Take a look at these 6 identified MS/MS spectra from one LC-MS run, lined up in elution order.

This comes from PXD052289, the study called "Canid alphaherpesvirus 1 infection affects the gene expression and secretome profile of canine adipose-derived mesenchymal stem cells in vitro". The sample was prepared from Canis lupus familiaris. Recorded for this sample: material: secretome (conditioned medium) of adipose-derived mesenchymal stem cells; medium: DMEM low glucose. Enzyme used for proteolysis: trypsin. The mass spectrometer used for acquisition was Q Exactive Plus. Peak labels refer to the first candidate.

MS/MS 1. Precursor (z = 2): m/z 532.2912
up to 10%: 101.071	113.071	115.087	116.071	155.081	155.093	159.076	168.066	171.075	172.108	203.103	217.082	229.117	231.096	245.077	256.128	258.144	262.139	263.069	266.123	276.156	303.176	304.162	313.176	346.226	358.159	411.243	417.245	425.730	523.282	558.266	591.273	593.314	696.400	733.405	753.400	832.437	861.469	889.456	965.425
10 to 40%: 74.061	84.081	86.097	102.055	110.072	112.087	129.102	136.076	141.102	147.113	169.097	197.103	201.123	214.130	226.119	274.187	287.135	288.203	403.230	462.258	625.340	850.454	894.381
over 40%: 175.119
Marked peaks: 175.119 y1 +R; 303.176 y3 +GA; 625.340 y7; 313.176 y7^2; 753.400 y9 +GA; 850.454 y10 +P; 425.730 y10^2; 214.130 b2 +GR; 593.314 b7; 889.456 b11; 197.103 b2-17; 861.469 a11; 523.282 parent-18^2; 226.119 int PGA; 112.087 R-17 immonium
Sequence: GRPGAPGPAGAR, 99%
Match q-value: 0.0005

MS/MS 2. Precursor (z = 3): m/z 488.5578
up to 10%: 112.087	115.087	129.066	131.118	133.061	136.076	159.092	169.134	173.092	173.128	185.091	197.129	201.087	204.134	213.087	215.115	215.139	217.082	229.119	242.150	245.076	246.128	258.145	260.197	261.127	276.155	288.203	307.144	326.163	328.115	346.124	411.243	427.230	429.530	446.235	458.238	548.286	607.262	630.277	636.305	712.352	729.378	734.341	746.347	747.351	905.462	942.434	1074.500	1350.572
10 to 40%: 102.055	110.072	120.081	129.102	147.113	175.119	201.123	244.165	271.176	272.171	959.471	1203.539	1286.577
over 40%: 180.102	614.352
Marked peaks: 175.119 y1 +R; 272.171 y2 +P; 614.352 y4 +WR; 729.378 y5 +D; 959.471 y7 +TE; 1074.500 y8 +D; 1203.539 y9 +E; 1350.572 y10 +M[+15.9949]; 261.127 b2 +LM[+15.9949]; 411.243 y3-17; 712.352 y5-17; 942.434 y7-17; 1286.577 y10-64; 197.129 b2-64; 328.115 int EDT-18; 346.124 int EDT; 102.055 E immonium; 112.087 R-17 immonium; 159.092 W immonium
Sequence: LM[+15.9949]EDTEDWRPR, 99%
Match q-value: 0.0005

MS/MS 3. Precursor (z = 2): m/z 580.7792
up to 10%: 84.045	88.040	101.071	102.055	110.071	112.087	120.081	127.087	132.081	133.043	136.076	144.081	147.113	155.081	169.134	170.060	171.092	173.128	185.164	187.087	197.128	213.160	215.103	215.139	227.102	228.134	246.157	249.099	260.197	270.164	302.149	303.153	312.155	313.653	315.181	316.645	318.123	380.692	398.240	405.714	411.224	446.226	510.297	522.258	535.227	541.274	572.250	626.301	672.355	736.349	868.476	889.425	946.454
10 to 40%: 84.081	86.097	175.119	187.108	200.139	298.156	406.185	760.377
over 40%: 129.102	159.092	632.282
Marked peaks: 175.119 y1 +R; 406.185 y3 +AC[+57.0215]; 535.227 y4 +E; 632.282 y5 +P; 316.645 y5^2; 760.377 y6 +K; 380.692 y6^2; 946.454 y7 +W; 215.103 b2 +DV; 318.123 y2-17; 88.040 a1; 187.108 a2; 227.102 int PE; 315.181 int WK; 541.274 int WKPE; 84.045 E-18 immonium; 84.081 K-17 immonium; 102.055 E immonium; 112.087 R-17 immonium; 133.043 C(cam) immonium; 159.092 W immonium
Sequence: DVWKPEAC[+57.0215]R, 99%
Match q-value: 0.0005

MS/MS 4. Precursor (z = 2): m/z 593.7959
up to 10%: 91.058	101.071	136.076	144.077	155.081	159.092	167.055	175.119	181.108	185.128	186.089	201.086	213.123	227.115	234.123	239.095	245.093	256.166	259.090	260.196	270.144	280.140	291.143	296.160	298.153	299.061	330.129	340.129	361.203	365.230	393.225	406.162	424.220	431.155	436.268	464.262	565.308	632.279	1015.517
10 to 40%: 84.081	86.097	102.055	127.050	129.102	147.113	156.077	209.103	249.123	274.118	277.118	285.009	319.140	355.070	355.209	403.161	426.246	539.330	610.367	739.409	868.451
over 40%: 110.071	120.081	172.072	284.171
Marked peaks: 147.113 y1 +K; 284.171 y2 +H; 355.209 y3 +A; 426.246 y4 +A; 539.330 y5 +L; 610.367 y6 +A; 739.409 y7 +E; 868.451 y8 +E; 1015.517 y9 +F; 172.072 b2 +GN; 319.140 b3 +F; 129.102 y1-18; 361.203 y7-18^2; 431.155 b4-17; 144.077 a2; 291.143 a3; 181.108 int AH-28; 185.128 int AL; 201.086 int EA; 209.103 int AH; 249.123 int FE-28; 256.166 int ALA; 259.090 int EE; 277.118 int FE; 280.140 int AAH; 330.129 int EEA; 393.225 int LAAH; 406.162 int FEE; 84.081 K-17 immonium; 86.097 L/I immonium; 102.055 E immonium; 110.071 H immonium; 120.081 F immonium
Sequence: GNFEEALAAHK, 99%
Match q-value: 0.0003

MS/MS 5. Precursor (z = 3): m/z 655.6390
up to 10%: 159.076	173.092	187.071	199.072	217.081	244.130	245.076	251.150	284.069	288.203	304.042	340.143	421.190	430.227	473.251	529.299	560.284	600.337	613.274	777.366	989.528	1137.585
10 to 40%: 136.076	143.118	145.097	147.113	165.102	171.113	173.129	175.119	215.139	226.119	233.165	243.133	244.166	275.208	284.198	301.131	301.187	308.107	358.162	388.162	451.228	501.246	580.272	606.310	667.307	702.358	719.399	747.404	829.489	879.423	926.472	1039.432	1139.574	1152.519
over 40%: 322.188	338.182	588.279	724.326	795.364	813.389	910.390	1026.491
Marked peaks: 175.119 y1 +R; 322.188 y2 +F; 451.228 y3 +E; 226.119 y3^2; 580.272 y4 +E; 667.307 y5 +S; 724.326 y6 +G; 795.364 y7 +A; 910.390 y8 +D; 1039.432 y9 +E; 1152.519 y10 +L; 338.182 b3 +SIH; 501.246 b4 +Y; 588.279 b5 +S; 813.389 b7 +PQ; 926.472 b8 +L; 173.129 a2; 473.251 a4; 560.284 a5; 159.076 int DA-28; 187.071 int DA; 199.072 int SE-18; 215.139 int LE-28; 217.081 int SE; 243.133 int LE; 245.076 int ED; 251.150 int IH; 301.131 int HY; 358.162 int LED; 388.162 int HYS; 136.076 Y immonium
Sequence: SIHYSPQLEDAGSEEFR, 99%
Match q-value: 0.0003
Probably mixed in: AVLFC[+57.0215]LSEDKK/2 at m/z 655.34, with 147.113 y1; 171.113 b2; 275.208 y2; 284.198 b3; 606.310 y5; 719.399 y6; 879.423 y7; 1026.491 y8; 1139.574 y9

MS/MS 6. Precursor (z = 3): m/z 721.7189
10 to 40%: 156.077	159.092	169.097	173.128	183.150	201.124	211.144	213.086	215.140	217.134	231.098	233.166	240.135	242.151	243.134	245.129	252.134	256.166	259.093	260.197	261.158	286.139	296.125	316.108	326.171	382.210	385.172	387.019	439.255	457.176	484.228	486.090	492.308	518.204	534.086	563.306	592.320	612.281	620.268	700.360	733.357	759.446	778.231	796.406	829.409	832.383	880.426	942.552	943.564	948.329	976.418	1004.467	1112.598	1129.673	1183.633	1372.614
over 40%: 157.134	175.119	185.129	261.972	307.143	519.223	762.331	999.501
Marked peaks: 563.306 y5; 700.360 y6 +H; 829.409 y7 +E; 1112.598 y10 +LGL; 1183.633 y11 +A; 592.320 y11^2; 185.129 b2 +AL; 256.166 b3 +A; 157.134 a2; 240.135 int APA; 242.151 int ALG; 612.281 int PAWEQ; 159.092 W immonium
Sequence: ALAPAWEQLALGLEHSETVK, 90%
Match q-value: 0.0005